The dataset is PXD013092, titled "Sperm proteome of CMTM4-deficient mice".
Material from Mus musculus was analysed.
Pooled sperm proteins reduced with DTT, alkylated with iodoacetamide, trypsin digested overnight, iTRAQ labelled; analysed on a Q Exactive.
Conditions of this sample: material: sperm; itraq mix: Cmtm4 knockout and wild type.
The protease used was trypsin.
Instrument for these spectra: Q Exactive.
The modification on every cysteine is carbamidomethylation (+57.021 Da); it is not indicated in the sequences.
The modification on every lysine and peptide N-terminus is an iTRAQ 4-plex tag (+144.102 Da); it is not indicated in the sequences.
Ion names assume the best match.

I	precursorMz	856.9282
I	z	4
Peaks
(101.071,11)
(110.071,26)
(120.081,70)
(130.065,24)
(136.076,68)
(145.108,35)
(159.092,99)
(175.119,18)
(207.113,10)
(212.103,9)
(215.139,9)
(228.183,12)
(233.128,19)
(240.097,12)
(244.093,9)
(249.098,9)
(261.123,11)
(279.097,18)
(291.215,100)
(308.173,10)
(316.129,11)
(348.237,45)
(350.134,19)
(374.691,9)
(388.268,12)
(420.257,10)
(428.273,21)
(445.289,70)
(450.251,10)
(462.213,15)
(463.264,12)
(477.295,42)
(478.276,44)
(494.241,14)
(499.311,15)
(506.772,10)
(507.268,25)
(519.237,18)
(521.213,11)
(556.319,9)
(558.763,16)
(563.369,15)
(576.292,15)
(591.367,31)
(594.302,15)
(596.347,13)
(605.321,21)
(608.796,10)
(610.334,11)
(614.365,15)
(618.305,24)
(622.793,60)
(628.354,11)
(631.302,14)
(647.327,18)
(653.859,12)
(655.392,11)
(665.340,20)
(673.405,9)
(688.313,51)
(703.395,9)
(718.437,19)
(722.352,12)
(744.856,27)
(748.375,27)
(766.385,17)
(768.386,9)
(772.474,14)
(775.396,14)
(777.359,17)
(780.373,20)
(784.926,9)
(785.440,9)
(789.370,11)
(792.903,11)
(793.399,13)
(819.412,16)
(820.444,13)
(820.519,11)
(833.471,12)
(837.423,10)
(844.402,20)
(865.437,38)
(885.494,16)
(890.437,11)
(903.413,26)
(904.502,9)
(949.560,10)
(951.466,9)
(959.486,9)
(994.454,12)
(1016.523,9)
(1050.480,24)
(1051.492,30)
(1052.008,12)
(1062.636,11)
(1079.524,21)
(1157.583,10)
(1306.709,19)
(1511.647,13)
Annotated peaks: {"y1": 291.215, "y2": 420.257, "y4": 820.519, "y5": 949.560, "y6": 1062.636, "y7++": 596.347, "y8": 1306.709, "y8++": 653.859, "y9++": 703.395, "y10++": 784.926, "y11++": 820.444, "y13++": 959.486, "b3": 507.268, "b4": 594.302, "b5": 665.340, "b6": 766.385, "b7": 837.423, "b8": 951.466, "b9": 1079.524, "b4-H2O": 576.292, "b5-H2O": 647.327, "b6-H2O": 748.375, "b7-H2O": 819.412, "int(YDA)": 350.134, "Imm-Q": 101.071, "Imm-F": 120.081, "Imm-Y": 136.076, "Imm-W": 159.092, "whole tag": 145.108}
Leading candidate: TNFSATANQWEIYDAYVDELEKQEK
Reliability: 99%
Could also be: n/a
Molecular formula: C145[13C]9H230N35[15N]3O50 | Calculated mass: 3423.6836 Da | Backbone bonds with an ion: 18 of 24 | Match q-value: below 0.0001 | Source protein: Dynein axonemal intermediate chain 1 (Dnai1, Q8C0M8) | Neutral mass: 3423.684 Da